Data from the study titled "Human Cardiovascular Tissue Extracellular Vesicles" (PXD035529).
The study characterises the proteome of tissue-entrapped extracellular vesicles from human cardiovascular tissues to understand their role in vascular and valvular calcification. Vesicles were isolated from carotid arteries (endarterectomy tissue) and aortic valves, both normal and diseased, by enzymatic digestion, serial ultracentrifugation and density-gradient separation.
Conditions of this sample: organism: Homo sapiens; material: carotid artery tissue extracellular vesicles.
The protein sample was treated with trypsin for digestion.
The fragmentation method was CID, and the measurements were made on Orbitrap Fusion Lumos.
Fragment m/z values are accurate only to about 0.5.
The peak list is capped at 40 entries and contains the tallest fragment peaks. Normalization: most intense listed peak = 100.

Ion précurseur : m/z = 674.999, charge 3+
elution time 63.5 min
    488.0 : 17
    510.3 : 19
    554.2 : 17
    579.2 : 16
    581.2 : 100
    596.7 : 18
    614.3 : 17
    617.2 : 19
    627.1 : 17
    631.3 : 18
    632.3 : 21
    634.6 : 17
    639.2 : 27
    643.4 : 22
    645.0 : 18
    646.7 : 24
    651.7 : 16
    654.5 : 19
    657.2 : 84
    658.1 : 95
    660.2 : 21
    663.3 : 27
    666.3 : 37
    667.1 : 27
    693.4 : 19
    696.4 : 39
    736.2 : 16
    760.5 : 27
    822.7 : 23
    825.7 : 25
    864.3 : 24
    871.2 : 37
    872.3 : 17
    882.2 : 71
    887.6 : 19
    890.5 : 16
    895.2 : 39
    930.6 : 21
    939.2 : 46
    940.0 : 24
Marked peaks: no assignments
Best candidate: none found
Precursor neutral mass: 2021.975 Da